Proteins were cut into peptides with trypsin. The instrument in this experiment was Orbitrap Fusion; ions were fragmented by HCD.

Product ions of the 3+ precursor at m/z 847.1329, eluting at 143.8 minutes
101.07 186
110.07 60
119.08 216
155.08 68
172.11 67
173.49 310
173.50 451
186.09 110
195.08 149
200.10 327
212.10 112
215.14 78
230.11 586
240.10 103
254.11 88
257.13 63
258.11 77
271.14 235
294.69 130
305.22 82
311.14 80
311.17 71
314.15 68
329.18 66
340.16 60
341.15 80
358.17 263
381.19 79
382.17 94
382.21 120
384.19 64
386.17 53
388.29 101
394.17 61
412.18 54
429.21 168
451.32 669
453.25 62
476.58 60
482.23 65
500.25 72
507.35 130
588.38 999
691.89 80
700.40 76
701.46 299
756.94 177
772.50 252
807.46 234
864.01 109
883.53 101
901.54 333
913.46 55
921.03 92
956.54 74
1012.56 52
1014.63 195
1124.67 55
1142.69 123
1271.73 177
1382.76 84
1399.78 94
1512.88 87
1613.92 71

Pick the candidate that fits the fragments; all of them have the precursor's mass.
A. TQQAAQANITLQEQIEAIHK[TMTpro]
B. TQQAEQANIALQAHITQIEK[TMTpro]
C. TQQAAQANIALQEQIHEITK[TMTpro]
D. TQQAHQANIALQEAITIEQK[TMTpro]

Option A.

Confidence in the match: very strong, 99%
Interpreted peaks: y2 at 588.38; y1 at 451.32; b2 at 230.11; y5 at 901.54; int QA at 200.10; y3 at 701.46; b3 at 358.17; y4 at 772.50; int QAA at 271.14; y11^2 at 807.46; y6 at 1014.63; Imm-Q at 101.07; y10^2 at 756.94; y8 at 1271.73; b4 at 429.21; y2^2 at 294.69; y7 at 1142.69; b2-H2O at 212.10; int AN at 186.09; y12^2 at 864.01; int QE-H2O at 240.10; y5-H2O at 883.53; y9 at 1399.78; y13^2 at 921.03; y10 at 1512.88; y9-NH3 at 1382.76; tag ion at 305.22; b3-NH3 at 341.15; y9-NH3^2 at 691.89; int IT at 215.14; int QE at 258.11; y9^2 at 700.40; y14^2 at 956.54; b5 at 500.25; y11 at 1613.92; int NIT-H2O at 311.17; int QAN at 314.15; int QA-CO at 172.11; int NIT at 329.18; b5-H2O at 482.23; int QQ at 257.13; b3-H2O at 340.16; Imm-H at 110.07; y7-H2O at 1124.67; b4-NH3 at 412.18; int QEQ at 386.17